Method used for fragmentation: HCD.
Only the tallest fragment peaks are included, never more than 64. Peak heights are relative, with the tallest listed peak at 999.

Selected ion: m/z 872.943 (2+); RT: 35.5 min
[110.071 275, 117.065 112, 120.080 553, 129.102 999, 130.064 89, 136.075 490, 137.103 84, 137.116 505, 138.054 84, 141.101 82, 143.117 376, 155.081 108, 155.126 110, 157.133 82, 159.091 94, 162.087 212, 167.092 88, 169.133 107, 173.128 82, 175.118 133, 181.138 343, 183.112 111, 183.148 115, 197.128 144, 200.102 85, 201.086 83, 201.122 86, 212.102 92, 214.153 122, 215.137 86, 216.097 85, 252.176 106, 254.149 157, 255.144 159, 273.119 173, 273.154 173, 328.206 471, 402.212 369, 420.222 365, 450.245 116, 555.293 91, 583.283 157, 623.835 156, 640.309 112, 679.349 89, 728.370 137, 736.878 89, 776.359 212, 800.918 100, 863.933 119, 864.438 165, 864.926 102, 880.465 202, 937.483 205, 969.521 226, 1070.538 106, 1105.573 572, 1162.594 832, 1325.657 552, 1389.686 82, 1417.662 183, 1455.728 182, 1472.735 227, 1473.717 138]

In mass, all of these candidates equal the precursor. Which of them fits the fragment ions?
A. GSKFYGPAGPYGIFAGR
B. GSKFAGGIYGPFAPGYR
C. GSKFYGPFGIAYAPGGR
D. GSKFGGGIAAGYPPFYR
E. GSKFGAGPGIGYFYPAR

It's A: GSKFYGPAGPYGIFAGR. b and y ions that find a matching peak: 13 for A, 8 for B, 11 for C, 8 for D and 7 for E.

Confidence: confident, 99%
Peak identities: 1162.594 (y12), 1105.573 (y11), 120.080 (immonium F), 1325.657 (y13), 136.075 (immonium Y), 402.212 (b4-18), 420.222 (b4), 1472.735 (y14), 937.483 (y9), 880.465 (y8), 273.154 (b3), 864.438 (precursor-17^2), 255.144 (b3-18), 583.283 (b5), 175.118 (y1), 863.933 (precursor-18^2), 450.245 (y4), 117.065 (a2), 640.309 (b6), 155.081 (int(GP)), 800.918 (y15^2), 555.293 (a5)